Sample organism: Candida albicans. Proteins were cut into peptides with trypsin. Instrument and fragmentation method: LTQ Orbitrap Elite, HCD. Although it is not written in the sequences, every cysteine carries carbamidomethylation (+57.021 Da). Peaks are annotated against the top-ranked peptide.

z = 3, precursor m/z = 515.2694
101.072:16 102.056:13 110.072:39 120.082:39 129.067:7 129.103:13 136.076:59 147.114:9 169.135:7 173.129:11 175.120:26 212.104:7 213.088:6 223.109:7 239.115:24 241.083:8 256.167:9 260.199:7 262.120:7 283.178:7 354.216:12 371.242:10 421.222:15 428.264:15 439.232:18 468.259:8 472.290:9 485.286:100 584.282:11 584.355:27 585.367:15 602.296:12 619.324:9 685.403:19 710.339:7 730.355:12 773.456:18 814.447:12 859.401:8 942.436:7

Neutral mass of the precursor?
It comes to 1542.786 Da, via (m/z − 1.00728) × 3.

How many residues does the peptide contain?
14 residues in total.

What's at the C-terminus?
Arginine (R)

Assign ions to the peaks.
y1 +R (175.120) | y3 +PV (371.242) | y4 +G (428.264) | y5 +G (485.286) | y6 +V (584.355) | y7 +T (685.403) | y8 +E (814.447) | b2 +HT (239.115) | b4 +LS (439.232) | b5 +Y (602.296) | b6 +Q (730.355) | b7 +E (859.401) | y3-NH3 (354.216) | y5-NH3 (468.259) | b4-H2O (421.222) | b5-H2O (584.282) | b8-H2O (942.436) | internal GGP (212.104) | immonium Q (101.072) | immonium E (102.056) | immonium H (110.072) | immonium Y (136.076)

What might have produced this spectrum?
{"HTLSYQETVGGPVR": "99%"}

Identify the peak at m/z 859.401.
The peak at m/z 859.401 is b7: the first 7 residues (HTLSYQE), charge 1+.

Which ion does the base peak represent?
That's y5 at m/z 485.286, in other words the last 5 residues (GGPVR), charge 1+.

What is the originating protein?
Succinate dehydrogenase [ubiquinone] flavoprotein subunit, mitochondrial (SDH12, Q5A1E8), residues 602 to 615.